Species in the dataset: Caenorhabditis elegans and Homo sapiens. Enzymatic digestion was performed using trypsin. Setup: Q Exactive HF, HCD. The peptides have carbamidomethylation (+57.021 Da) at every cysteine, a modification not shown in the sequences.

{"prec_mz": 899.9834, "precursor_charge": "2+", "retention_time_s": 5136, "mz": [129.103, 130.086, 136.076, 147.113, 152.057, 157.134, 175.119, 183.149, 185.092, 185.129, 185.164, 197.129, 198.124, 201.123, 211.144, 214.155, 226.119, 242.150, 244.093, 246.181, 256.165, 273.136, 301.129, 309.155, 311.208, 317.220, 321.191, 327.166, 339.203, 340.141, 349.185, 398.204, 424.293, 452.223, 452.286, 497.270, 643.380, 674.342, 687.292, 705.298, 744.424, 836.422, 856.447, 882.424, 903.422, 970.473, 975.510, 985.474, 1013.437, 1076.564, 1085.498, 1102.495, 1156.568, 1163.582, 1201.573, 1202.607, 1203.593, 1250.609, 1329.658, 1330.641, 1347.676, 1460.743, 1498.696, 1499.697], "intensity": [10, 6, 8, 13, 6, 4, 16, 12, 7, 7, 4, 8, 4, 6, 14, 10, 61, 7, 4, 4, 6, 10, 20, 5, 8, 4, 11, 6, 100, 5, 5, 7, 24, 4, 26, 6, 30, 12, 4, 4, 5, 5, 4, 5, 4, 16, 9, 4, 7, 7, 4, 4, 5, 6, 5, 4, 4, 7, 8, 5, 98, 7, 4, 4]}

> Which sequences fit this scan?
* LPQIPSSTGSSTPTQAVK - 99%

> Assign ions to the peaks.
- 129.103: y1-H2O
- 130.086: y1-NH3
- 147.113: y1
- 183.149: a2
- 185.092: int(PS)
- 198.124: int(PQ-CO)
- 211.144: b2
- 214.155: int(QI-CO)
- 226.119: int(PQ)
- 242.150: int(QI)
- 246.181: y2
- 309.155: int(PTQ-H2O)
- 311.208: a3
- 317.220: y3
- 321.191: b3-H2O
- 327.166: int(PTQ)
- 339.203: b3
- 398.204: int(PTQA)
- 424.293: a4
- 452.286: b4
- 497.270: int(PTQAV)
- 643.380: y6
- 674.342: y14^2+
- 744.424: y7
- 975.510: y10
- 1076.564: y11
- 1163.582: y12
- 1250.609: y13
- 1329.658: y14-H2O
- 1330.641: y14-NH3
- 1347.676: y14
- 1460.743: y15